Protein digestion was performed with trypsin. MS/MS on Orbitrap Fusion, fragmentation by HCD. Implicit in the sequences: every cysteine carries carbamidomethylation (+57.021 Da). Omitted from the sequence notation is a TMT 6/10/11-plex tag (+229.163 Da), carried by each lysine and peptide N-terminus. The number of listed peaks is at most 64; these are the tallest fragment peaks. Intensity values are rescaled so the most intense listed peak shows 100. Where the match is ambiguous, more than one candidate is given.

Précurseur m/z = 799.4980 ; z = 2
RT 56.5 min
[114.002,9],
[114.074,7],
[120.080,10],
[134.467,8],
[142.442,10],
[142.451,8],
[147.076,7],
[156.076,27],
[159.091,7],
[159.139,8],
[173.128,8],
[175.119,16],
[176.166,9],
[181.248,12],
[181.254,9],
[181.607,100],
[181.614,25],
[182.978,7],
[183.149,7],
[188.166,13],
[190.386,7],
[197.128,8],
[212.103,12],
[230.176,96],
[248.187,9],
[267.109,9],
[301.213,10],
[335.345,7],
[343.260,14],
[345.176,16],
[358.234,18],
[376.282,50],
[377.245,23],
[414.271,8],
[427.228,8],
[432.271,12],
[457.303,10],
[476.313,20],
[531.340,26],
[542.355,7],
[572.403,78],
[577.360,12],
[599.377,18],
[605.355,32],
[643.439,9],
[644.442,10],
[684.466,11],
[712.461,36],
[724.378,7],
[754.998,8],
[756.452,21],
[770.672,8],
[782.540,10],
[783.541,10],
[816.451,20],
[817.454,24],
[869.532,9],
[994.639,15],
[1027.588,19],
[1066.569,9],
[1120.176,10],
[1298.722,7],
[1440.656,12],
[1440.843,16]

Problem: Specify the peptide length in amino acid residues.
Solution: 10 residues in total.

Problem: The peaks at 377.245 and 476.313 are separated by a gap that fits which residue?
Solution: Peak-to-peak difference 99.068; matches valine (V), residue mass 99.068.

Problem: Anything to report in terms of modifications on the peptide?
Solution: Negative.

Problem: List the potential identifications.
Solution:
1. FVEPNPIPVK	very high

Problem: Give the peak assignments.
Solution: 120.080 [immonium F]; 376.282 [y1]; 377.245 [b1]; 476.313 [b2]; 572.403 [y3]; 577.360 [a3]; 605.355 [b3]; 782.540 [y5]; 816.451 [b5]